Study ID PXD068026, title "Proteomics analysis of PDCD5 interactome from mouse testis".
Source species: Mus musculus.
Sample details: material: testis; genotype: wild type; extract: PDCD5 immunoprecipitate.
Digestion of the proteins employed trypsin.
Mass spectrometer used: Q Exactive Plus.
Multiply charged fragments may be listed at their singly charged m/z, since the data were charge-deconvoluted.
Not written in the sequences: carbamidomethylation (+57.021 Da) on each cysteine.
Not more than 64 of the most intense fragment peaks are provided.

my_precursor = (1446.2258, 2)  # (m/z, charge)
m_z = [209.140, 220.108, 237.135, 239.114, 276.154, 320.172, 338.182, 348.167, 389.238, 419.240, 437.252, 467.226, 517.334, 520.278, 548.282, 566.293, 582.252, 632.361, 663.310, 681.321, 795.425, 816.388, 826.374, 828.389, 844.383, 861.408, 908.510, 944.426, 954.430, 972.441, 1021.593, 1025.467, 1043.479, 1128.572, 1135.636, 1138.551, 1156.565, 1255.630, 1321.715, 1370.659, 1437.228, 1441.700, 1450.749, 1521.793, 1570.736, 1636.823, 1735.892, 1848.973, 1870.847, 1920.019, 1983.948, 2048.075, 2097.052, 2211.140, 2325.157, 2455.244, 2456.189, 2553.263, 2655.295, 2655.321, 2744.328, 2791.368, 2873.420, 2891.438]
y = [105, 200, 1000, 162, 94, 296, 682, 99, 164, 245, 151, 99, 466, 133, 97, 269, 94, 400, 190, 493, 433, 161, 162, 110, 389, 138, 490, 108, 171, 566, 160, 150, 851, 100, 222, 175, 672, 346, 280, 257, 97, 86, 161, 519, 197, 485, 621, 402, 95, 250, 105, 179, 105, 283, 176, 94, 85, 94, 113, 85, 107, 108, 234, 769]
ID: VHTVEDYQAIVDAEWNILYDKLEK
Estimated confidence: 98%
PTMs: none; Precursor mass error: -0.6 ppm; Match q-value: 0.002
Explained peaks: 209.140 a2; 237.135 b2; 239.114 int. HT; 276.154 y2; 320.172 b3-18; 338.182 b3; 389.238 y3; 419.240 b4-18; 437.252 b4; 467.226 int. HTVE; 517.334 y4; 520.278 int. LYDK; 548.282 b5-18; 566.293 b5; 632.361 y5; 663.310 b6-18; 681.321 b6; 795.425 y6; 816.388 a7; 826.374 b7-18; 844.383 b7; 908.510 y7; 954.430 b8-18; 972.441 b8; 1021.593 y8; 1025.467 b9-18; 1043.479 b9; 1128.572 a10; 1135.636 y9; 1138.551 b10-18; 1156.565 b10; 1255.630 b11; 1321.715 y10; 1370.659 b12; 1437.228 prec-18(2+); 1441.700 b13; 1450.749 y11; 1521.793 y12; 1570.736 b14; 1636.823 y13; 1735.892 y14; 1848.973 y15; 1870.847 b16; 1920.019 y16; 1983.948 b17; 2048.075 y17; 2211.140 y18; 2655.321 y22; 2891.438 prec